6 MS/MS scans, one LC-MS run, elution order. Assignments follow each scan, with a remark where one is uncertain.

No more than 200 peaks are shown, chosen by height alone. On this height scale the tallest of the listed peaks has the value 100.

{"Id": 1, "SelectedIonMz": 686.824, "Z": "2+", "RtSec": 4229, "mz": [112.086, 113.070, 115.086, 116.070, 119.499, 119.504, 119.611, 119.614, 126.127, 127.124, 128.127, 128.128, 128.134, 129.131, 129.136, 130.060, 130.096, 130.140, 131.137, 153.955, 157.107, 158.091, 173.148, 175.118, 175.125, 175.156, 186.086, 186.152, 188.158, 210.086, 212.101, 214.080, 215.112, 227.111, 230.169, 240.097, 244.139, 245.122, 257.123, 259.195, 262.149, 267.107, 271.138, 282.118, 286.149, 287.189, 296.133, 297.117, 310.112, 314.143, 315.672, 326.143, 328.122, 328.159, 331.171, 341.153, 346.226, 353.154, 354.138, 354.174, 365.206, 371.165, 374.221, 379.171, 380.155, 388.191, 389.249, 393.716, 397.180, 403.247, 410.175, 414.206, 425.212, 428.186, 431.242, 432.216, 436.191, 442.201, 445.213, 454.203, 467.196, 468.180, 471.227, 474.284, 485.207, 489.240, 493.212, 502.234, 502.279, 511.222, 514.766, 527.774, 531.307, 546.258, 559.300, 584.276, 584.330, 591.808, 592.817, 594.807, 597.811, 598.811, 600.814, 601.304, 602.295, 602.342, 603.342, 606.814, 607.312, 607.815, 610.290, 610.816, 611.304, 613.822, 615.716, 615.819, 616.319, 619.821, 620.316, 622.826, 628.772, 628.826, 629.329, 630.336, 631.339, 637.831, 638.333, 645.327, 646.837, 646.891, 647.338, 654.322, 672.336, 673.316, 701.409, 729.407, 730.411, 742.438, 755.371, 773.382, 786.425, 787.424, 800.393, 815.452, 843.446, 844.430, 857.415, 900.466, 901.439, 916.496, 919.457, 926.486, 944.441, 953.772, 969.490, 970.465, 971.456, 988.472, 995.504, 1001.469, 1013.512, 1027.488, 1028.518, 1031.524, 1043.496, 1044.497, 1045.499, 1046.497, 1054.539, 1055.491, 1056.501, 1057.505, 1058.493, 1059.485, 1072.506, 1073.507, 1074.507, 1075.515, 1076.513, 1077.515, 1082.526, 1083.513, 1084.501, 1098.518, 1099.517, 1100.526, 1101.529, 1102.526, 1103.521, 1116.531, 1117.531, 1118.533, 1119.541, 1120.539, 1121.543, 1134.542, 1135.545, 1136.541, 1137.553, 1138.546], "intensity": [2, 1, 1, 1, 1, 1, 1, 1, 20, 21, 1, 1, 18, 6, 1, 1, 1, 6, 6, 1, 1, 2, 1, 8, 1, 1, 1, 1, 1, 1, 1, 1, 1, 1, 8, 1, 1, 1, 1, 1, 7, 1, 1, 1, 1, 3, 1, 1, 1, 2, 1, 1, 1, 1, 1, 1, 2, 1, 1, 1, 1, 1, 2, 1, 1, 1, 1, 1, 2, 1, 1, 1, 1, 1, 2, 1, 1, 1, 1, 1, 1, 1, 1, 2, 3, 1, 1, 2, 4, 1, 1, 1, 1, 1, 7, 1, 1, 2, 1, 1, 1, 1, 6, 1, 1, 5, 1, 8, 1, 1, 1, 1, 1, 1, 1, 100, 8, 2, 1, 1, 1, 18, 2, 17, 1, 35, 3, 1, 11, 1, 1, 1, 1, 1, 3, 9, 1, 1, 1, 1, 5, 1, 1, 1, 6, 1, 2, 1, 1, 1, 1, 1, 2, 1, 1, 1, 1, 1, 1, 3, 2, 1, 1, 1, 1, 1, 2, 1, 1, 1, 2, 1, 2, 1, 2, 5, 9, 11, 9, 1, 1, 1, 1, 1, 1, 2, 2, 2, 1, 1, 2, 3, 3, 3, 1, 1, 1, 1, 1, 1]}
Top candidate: [TMT6plex]-GSGAGAVGGTS[Phospho]SR
Estimated confidence: probable, 90%
Other contenders: [TMT6plex]-GSGAGAVGGT[Phospho]SSR (unlikely, 5%)
Too few site-determining ions to place the modification firmly.
Annotation for the first candidate: 637.831: precursor-H3PO4 2+ | 127.124: tag reporter | 126.127: tag reporter | 128.134: tag reporter | 630.336: b6 | 729.407: b7 | 230.169: intact tag | 175.118: y1 | 262.149: y2 | 559.300: b5 | 843.446: b9 | 130.140: tag reporter | 129.131: tag reporter | 131.137: tag reporter | 786.425: b8 | 602.342: a6 | 502.279: b4 | 638.333: precursor-H3PO4 2+ iso1 | 701.409: a7 | 287.189: b1 | 374.221: b2 | 158.091: y1-NH3 | 431.242: b3 | 474.284: a4 | 346.226: a2 | 112.086: R-NH3 immonium | 1013.512: b11-H3PO4 | 259.195: a1 | 815.452: a9 | 546.258: y6-H3PO4 | 331.171: y3-H3PO4 | 245.122: y2-NH3 | 988.472: y12-H3PO4 | 773.382: y9-H3PO4 | 901.439: y11-H3PO4 | 489.240: y5-H3PO4 | 645.327: y7-H3PO4 | 157.107: y1-H2O | 403.247: a3 | 926.486: b10-H2O | 257.123: int(GAGA) | 531.307: a5 | 244.139: y2-H2O | 631.339: b6 iso1 | 128.128: tag reporter | 129.136: tag reporter | 186.086: int(GAG) | 787.424: b8 iso1 | 128.127: tag reporter | 432.216: y4-H3PO4 | 603.342: a6 iso1 | 730.411: b7 iso1

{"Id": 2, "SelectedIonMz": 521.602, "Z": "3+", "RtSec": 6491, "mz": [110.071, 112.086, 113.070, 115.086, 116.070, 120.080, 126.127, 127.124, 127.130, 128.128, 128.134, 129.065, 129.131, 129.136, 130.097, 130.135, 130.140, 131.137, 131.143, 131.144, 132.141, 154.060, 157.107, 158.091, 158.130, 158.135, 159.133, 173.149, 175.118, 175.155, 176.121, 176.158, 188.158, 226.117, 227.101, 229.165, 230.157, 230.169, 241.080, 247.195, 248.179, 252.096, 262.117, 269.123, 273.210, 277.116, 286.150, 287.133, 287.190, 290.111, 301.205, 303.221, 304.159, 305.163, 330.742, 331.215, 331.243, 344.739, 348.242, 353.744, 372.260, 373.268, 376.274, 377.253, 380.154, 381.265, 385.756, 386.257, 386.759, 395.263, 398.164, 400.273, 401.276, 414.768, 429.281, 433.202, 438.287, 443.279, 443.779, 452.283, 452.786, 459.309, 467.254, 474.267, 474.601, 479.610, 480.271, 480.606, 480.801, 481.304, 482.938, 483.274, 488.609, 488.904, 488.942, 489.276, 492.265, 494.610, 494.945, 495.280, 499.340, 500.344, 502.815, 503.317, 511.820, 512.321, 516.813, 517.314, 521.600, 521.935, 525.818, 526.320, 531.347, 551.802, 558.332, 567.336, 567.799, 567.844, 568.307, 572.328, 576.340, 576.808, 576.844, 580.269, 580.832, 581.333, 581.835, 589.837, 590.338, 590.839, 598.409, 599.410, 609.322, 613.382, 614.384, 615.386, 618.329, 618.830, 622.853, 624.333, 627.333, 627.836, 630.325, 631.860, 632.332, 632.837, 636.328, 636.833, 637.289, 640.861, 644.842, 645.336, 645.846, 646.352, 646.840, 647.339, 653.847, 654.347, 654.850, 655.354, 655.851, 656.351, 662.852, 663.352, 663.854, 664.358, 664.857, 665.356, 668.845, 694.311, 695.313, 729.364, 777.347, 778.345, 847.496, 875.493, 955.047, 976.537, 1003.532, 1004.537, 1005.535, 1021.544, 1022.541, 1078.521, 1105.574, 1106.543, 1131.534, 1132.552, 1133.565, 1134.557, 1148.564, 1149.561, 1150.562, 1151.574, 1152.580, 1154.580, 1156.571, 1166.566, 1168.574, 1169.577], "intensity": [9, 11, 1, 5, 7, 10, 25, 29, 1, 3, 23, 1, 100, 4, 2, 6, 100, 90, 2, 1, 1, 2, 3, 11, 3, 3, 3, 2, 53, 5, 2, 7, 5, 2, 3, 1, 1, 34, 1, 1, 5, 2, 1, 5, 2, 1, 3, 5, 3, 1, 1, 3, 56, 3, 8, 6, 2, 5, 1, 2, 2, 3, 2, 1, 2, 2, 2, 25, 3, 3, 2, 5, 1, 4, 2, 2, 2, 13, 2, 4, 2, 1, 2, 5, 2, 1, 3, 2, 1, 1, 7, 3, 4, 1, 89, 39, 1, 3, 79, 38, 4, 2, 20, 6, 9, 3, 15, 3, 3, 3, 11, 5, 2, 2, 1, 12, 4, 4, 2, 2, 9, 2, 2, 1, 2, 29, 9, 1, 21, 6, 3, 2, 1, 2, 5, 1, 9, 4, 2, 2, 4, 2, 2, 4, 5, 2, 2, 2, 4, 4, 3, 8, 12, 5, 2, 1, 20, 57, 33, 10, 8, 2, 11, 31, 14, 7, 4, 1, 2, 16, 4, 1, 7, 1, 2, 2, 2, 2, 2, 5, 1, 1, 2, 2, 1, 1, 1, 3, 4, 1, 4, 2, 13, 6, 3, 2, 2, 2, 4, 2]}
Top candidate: [TMT6plex]-TK[TMT6plex]T[Phospho]GGFEER
Estimated confidence: probable, 90%
Annotation: 130.140: tag reporter | 129.131: tag reporter | 131.137: tag reporter | 488.942: precursor-H3PO4 3+ | 304.159: y2 | 175.118: y1 | 489.276: precursor-H3PO4 3+ iso1 | 230.169: intact tag | 127.124: tag reporter | 581.333: b7-H3PO4 2+ | 126.127: tag reporter | 386.257: b3-H3PO4 2+ | 128.134: tag reporter | 694.311: y6 | 516.813: b6-H3PO4 2+ | 443.279: b5-H3PO4 2+ | 112.086: R-NH3 immonium | 158.091: y1-NH3 | 120.080: F immonium | 581.835: b7-H3PO4 2+ iso1 | 777.347: y7-H3PO4 | 331.215: b1 | 130.135: tag reporter | 287.133: y2-NH3 | 344.739: b2 2+ | 695.313: y6 iso1 | 637.289: y5 | 567.799: y8-H3PO4 2+ | 129.136: tag reporter | 414.768: b4-H3PO4 2+ | 517.314: b6-H3PO4 2+ iso1 | 128.128: tag reporter | 305.163: y2 iso1 | 386.759: b3-H3PO4 2+ iso1 | 303.221: a1 | 157.107: y1-H2O | 521.935: precursor 3+ iso1 | 286.150: y2-H2O | 521.600: precursor 3+ | 630.325: b7 2+ | 131.143: tag reporter | 443.779: b5-H3PO4 2+ iso1 | 433.202: y3 | 176.121: y1 iso1 | 127.130: tag reporter | 132.141: tag reporter iso1 | 778.345: y7-H3PO4 iso1 | 580.269: y4 | 131.144: tag reporter | 262.117: int(GGF) | 492.265: b5 2+

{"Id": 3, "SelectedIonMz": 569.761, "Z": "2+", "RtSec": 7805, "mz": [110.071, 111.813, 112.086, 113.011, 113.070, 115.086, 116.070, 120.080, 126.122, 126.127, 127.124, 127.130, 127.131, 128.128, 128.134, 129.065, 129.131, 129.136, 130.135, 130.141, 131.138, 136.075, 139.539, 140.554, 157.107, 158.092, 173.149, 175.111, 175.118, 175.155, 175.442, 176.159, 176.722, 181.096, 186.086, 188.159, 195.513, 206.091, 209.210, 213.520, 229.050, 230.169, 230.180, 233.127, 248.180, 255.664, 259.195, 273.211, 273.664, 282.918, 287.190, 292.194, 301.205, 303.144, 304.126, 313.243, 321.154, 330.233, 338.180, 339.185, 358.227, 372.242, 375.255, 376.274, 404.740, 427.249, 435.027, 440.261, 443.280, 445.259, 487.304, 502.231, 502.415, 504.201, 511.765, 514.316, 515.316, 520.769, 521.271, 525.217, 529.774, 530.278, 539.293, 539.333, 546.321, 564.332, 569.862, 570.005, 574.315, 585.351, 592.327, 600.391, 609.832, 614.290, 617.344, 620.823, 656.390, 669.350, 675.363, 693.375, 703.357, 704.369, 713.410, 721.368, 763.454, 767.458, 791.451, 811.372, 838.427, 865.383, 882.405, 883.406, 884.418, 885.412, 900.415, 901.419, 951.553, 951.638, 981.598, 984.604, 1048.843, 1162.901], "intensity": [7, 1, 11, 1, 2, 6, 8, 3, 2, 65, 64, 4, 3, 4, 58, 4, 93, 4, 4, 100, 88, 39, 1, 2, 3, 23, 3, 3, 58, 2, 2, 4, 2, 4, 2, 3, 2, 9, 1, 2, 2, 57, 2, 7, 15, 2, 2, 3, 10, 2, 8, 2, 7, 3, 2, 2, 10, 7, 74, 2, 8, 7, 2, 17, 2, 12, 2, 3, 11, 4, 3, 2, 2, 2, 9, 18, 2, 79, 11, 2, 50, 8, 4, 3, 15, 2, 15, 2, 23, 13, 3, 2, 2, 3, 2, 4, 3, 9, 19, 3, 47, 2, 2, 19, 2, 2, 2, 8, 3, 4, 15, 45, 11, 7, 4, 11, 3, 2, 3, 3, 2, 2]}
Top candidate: [TMT6plex]-GAS[Phospho]FEYR
Estimated confidence: confident, 98%
Annotation: 130.141: tag reporter | 129.131: tag reporter | 131.138: tag reporter | 520.769: precursor-H3PO4 2+ | 338.180: y2 | 126.127: tag reporter | 127.124: tag reporter | 175.118: y1 | 128.134: tag reporter | 230.169: intact tag | 703.357: b5-H3PO4 | 136.075: Y immonium | 158.092: y1-NH3 | 574.315: b4-H3PO4 | 427.249: b3-H3PO4 | 112.086: R-NH3 immonium | 521.271: precursor-H3PO4 2+ iso1 | 321.154: y2-NH3 | 358.227: b2 | 287.190: b1 | 330.233: a2 | 128.128: tag reporter | 130.135: tag reporter | 129.136: tag reporter | 127.130: tag reporter | 127.131: tag reporter | 614.290: y4 | 157.107: y1-H2O | 120.080: F immonium | 259.195: a1 | 339.185: y2 iso1 | 126.122: tag reporter

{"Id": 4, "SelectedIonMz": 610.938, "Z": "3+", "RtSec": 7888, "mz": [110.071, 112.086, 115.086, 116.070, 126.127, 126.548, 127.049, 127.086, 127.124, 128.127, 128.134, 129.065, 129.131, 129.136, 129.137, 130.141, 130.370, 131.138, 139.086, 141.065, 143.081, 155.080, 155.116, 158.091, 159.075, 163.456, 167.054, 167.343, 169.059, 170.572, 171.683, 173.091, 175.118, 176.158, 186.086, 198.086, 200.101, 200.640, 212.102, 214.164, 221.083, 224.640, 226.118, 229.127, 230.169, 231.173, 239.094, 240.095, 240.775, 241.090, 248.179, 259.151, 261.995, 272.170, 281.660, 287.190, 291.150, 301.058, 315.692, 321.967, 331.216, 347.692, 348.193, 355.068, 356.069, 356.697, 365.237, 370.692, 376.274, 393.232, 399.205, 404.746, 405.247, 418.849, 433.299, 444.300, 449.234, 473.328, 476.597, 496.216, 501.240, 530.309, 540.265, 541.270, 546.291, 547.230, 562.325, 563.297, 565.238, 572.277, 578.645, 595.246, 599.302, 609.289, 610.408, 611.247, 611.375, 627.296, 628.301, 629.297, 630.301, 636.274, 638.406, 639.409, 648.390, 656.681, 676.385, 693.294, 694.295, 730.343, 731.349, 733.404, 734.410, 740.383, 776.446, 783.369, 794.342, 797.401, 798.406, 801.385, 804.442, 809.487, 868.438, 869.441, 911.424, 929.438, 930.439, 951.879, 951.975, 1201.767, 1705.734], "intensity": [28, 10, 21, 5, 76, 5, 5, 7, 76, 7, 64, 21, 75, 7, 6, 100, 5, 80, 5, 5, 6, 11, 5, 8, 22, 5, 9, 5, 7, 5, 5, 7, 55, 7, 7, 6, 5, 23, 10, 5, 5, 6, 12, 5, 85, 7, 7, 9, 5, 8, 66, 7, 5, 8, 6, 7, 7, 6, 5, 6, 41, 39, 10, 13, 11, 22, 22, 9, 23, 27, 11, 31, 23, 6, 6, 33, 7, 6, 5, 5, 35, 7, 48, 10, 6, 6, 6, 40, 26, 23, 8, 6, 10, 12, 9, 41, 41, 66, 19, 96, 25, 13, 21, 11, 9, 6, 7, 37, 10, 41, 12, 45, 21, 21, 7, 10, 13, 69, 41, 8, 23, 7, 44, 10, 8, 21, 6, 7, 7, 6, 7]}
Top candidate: [TMT6plex]-YM[Oxidation]SIGAATGAS[Phospho]SSM[Oxidation]R
Estimated confidence: likely, 80%
Other contenders: [TMT6plex]-YM[Oxidation]SIGAATGASS[Phospho]SM[Oxidation]R (unlikely, 10%); [TMT6plex]-YM[Oxidation]SIGAATGASSS[Phospho]M[Oxidation]R (unlikely, 5%)
Too few site-determining ions to place the modification firmly.
Annotation for the first candidate: 130.141: tag reporter | 230.169: intact tag | 131.138: tag reporter | 127.124: tag reporter | 126.127: tag reporter | 129.131: tag reporter | 797.401: b5 | 627.296: b3 | 128.134: tag reporter | 175.118: y1 | 540.265: b2 | 733.404: b5-CH4SO | 868.438: b6 | 798.406: b5 iso1 | 563.297: b3-CH4SO | 693.294: y7-H3PO4 | 393.232: b1 | 565.238: y5-H3PO4 | 804.442: b6-CH4SO | 365.237: a1 | 734.410: b5-CH4SO iso1 | 740.383: b4 | 628.301: b3 iso1 | 636.274: y6-H3PO4 | 794.342: y8-H3PO4 | 609.289: b3-H2O | 112.086: R-NH3 immonium | 694.295: y7-H3PO4 iso1 | 869.441: b6 iso1 | 599.302: a3 | 541.270: b2 iso1 | 158.091: y1-NH3 | 676.385: b4-CH4SO | 129.136: tag reporter | 231.173: intact tag iso1 | 128.127: tag reporter | 129.137: tag reporter | 496.216: y4 | 200.101: int(GAA)

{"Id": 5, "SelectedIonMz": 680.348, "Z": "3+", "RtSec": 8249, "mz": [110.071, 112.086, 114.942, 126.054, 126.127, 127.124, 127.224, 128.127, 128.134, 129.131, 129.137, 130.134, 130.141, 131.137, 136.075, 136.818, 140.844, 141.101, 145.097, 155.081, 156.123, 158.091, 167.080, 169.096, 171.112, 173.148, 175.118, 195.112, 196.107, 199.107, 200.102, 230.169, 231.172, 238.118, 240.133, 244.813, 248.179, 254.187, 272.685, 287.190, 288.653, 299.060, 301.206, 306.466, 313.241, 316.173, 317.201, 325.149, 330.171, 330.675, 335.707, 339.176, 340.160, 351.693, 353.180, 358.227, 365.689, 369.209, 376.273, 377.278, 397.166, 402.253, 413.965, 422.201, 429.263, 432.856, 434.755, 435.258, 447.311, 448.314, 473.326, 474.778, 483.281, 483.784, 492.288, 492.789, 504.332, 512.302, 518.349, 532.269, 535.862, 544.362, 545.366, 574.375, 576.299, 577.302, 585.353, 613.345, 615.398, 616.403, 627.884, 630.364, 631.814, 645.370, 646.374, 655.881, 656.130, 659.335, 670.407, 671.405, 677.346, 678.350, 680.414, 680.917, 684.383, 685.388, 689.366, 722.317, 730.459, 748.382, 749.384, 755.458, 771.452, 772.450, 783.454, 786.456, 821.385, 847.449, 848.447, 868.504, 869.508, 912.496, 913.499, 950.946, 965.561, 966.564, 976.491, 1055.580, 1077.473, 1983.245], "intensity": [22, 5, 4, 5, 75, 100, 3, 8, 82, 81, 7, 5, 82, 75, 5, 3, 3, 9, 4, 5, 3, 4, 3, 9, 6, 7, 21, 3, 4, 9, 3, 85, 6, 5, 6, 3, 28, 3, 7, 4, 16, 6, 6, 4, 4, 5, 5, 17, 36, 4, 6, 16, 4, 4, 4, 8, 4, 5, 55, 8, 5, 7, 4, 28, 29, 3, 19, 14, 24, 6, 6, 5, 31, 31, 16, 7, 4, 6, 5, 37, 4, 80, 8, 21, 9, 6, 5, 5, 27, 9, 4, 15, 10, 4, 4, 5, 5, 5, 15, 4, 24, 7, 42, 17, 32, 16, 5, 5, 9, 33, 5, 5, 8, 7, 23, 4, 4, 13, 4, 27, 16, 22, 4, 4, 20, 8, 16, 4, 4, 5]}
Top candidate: [TMT6plex]-GAAM[Oxidation]TAVEPPTGS[Phospho]PAK[TMT6plex]
Estimated confidence: confident, 98%
Annotation: 127.124: tag reporter | 230.169: intact tag | 130.141: tag reporter | 128.134: tag reporter | 129.131: tag reporter | 544.362: y3 | 126.127: tag reporter | 131.137: tag reporter | 376.273: y1 | 532.269: y8 2+ | 748.382: b6 | 684.383: b6-CH4SO | 483.281: y8-H3PO4 2+ | 483.784: y8-H3PO4 2+ iso1 | 429.263: b3 | 868.504: y7-H3PO4 | 447.311: y2 | 677.346: b5 | 783.454: b7-CH4SO | 912.496: b8-CH4SO | 965.561: y8-H3PO4 | 434.755: y7-H3PO4 2+ | 685.388: b6-CH4SO iso1 | 869.508: y7-H3PO4 iso1 | 976.491: b8 | 670.407: y5-H3PO4 | 435.258: y7-H3PO4 2+ iso1 | 847.449: b7 | 576.299: b4 | 377.278: y1 iso1 | 966.564: y8-H3PO4 iso1 | 358.227: b2 | 128.127: tag reporter | 771.452: y6-H3PO4 | 545.366: y3 iso1 | 272.685: y3 2+ | 678.350: b5 iso1 | 772.450: y6-H3PO4 iso1 | 129.137: tag reporter | 512.302: b4-CH4SO | 335.707: y5-H3PO4 2+ | 231.172: intact tag iso1 | 448.314: y2 iso1 | 577.302: b4 iso1 | 659.335: b5-H2O | 130.134: tag reporter | 613.345: b5-CH4SO | 749.384: b6 iso1 | 671.405: y5-H3PO4 iso1 | 287.190: b1 | 353.180: int(PPTG) | 913.499: b8-CH4SO iso1 | 848.447: b7 iso1

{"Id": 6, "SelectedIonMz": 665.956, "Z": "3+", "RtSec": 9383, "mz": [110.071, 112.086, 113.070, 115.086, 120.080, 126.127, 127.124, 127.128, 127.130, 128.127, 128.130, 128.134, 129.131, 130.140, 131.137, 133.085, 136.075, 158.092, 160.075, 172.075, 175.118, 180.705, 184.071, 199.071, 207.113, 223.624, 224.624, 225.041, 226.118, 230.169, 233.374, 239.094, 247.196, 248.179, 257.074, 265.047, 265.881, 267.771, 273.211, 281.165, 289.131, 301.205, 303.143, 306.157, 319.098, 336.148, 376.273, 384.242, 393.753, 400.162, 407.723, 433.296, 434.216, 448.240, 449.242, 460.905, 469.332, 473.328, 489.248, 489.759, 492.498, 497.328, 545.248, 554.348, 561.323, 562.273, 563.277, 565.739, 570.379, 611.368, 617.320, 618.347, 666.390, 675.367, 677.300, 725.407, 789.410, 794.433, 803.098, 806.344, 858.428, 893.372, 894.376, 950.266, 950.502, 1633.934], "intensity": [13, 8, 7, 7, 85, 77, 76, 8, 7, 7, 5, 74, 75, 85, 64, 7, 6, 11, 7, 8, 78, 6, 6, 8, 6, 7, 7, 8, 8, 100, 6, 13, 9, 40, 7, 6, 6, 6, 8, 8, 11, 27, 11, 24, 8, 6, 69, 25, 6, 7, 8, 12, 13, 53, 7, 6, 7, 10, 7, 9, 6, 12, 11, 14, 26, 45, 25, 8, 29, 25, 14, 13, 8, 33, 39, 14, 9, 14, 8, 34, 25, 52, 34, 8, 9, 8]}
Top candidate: [TMT6plex]-AM[Oxidation]LGGNS[Phospho]FSEDQQMR
Estimated confidence: confident, 98%
Annotation: 230.169: intact tag | 130.140: tag reporter | 120.080: F immonium | 175.118: y1 | 126.127: tag reporter | 127.124: tag reporter | 129.131: tag reporter | 128.134: tag reporter | 131.137: tag reporter | 448.240: b2 | 893.372: y7 | 562.273: y4 | 677.300: y5 | 894.376: y7 iso1 | 806.344: y6 | 675.367: b5 | 301.205: b1 | 561.323: b3 | 384.242: b2-CH4SO | 611.368: b5-CH4SO | 858.428: b7-H3PO4 | 563.277: y4 iso1 | 306.157: y2 | 725.407: b6-CH4SO | 554.348: b4-CH4SO | 618.347: b4 | 434.216: y3 | 497.328: b3-CH4SO | 545.248: y4-NH3 | 158.092: y1-NH3 | 289.131: y2-NH3 | 789.410: b6 | 112.086: R-NH3 immonium | 127.128: tag reporter | 273.211: a1 | 128.127: tag reporter | 127.130: tag reporter | 449.242: b2 iso1 | 128.130: tag reporter

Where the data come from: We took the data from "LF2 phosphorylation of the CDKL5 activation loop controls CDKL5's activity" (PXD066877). Sampled organism(s): Chlamydomonas reinhardtii. The study asks how the kinase CDKL5 (LF5) is activated by LF2 and how its loss changes cilia in Chlamydomonas. Purified flagella from wild type and lf5 mutant cells, along with CDKL5 mutant and rescued strains, were compared by TMT-labelled proteomics and phosphoproteomics. Each run holds a TMT mix of several strains. Enzymatic digestion was performed using trypsin. The technique used to fragment the peptides was HCD.